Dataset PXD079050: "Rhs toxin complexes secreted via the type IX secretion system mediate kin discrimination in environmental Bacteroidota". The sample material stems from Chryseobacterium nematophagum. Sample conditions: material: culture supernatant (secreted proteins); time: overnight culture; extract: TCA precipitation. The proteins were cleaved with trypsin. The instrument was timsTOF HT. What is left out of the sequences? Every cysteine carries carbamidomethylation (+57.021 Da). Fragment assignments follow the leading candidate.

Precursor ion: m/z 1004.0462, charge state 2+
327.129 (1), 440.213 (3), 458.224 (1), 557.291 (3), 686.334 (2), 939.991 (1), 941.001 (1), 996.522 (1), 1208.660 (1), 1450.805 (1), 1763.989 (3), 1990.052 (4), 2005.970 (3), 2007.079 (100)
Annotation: 1208.660 = y11, 1763.989 = y16, 458.224 = b4, 557.291 = b5, 686.334 = b6, 327.129 = b3-18, 440.213 = b4-18, 2007.079 = precursor
Best candidate: NETLVEIGKDNSVGLYKK
Match probability: 90%
PTMs: none | Chemical formula: C88H147N23O30 | Mass error: +4.7 ppm | Explained intensity: 90% | Backbone bonds with an ion: 5 of 17 | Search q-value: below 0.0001 | Residues the ladder does not order: N1-E2, T3-L4, G8-K18